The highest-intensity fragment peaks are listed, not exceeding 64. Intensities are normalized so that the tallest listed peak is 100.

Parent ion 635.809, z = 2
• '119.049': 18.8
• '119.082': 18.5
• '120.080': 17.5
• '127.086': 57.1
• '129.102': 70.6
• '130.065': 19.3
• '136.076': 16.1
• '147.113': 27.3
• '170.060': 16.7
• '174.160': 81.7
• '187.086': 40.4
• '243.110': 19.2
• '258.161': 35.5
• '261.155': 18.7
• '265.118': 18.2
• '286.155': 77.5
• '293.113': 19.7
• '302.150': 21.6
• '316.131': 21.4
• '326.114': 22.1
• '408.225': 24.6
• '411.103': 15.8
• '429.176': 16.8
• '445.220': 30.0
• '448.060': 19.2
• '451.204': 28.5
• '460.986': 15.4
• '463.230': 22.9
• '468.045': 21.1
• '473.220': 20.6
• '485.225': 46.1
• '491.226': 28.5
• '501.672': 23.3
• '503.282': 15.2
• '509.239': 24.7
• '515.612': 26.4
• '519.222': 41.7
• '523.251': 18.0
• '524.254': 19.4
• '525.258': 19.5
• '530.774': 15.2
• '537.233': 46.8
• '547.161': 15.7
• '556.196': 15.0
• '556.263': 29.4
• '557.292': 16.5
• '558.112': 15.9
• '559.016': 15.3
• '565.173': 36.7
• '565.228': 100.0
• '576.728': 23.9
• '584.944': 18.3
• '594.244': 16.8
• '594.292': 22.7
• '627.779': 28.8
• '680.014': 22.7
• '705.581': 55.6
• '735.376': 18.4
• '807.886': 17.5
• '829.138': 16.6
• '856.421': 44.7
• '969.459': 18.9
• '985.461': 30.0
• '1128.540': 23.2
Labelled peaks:
mz,ion
147.11,y1 +K
261.16,y2 +N
408.23,y3 +F
523.25,y4 +D
594.29,y5 +A
856.42,y7 +YV
985.46,y8 +E
286.16,b2 +VW
129.10,y1-H2O
258.16,a2
120.08,imm F
136.08,imm Y
Candidate: VWEYVADFNK (99%)
Modified residues: none
Calculated monoisotopic mass: 1269.6030 Da
Explained intensity: 23%
Backbone bonds with an ion: 7 of 9
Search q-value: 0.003
Taxon: Drosophila melanogaster
Neutral mass: 1269.603 Da
Order not shown by the fragments: V1-W2, Y4-V5

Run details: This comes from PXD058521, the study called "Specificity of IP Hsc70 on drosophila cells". Sample from Drosophila melanogaster. The sample: material: cells. Proteins were proteolysed with trypsin. Fragmentation was carried out by HCD, with Q Exactive HF as the instrument.